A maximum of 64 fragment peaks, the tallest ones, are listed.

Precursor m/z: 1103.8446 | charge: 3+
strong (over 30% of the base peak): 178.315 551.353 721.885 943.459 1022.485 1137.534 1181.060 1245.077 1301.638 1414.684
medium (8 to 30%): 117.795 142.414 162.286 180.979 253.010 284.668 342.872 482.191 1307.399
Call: (pyro)-QPADSPEIQSTEWADNDPNRPFLSHATFR - highly likely
Elemental formula: C145H209N41O49 | Mass error: -0.1 ppm | Intensity explained: 56% | Bonds covered: 7 of 28 | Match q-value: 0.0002 | Residues whose order the peaks leave open: Q1-S5, P6-E7, T11-E12, W13-D17, P18-R29
Marked peaks:
1181.06  y20++
1414.68  y24++
1245.08  y21++
721.89  y12++
1022.49  y17++
1137.53  y19++
1301.64  y22++
482.19  b5

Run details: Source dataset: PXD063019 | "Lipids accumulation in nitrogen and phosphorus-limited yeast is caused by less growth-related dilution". Species in the dataset: Yarrowia lipolytica and Rhodotorula toruloides. Conditions of this sample: strain: IFO0880; material: cells; method: label-free data-dependent acquisition, Orbitrap Fusion Lumos. The sample was digested using trypsin. Precursors were fragmented using HCD.